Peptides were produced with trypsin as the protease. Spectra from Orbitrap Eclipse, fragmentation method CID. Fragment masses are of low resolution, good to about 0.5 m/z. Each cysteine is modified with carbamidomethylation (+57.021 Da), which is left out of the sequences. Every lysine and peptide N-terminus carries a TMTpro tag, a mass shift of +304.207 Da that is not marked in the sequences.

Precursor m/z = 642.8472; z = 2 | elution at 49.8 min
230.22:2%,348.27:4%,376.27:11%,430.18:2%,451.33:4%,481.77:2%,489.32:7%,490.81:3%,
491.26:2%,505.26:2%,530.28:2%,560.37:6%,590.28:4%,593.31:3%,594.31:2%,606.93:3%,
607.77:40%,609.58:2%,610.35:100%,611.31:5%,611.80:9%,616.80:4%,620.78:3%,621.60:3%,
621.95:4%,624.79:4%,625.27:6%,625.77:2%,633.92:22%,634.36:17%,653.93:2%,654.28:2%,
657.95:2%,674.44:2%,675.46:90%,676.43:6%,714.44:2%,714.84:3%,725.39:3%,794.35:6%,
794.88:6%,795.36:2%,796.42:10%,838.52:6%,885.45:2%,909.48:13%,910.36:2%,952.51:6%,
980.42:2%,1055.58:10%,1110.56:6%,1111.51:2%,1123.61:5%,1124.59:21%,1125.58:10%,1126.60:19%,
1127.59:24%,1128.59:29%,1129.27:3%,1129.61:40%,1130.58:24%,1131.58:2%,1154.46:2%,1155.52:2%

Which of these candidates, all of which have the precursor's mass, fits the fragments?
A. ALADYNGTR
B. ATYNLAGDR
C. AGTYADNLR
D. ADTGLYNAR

A, which is ALADYNGTR.

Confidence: 99%
Labelled peaks: y5 610.35, y6 725.39, y7 796.42, y8 909.48, b1 376.27, b2 489.32, b3 560.37, b4 675.46, b5 838.52, b6 952.51, b8 1110.56, y4-NH3 430.18, y5-NH3 593.31, a1 348.27, parent-H2O++ 633.92, y5 iso1 611.31, b4 iso1 676.43, y8 iso1 910.36, b8 iso1 1111.51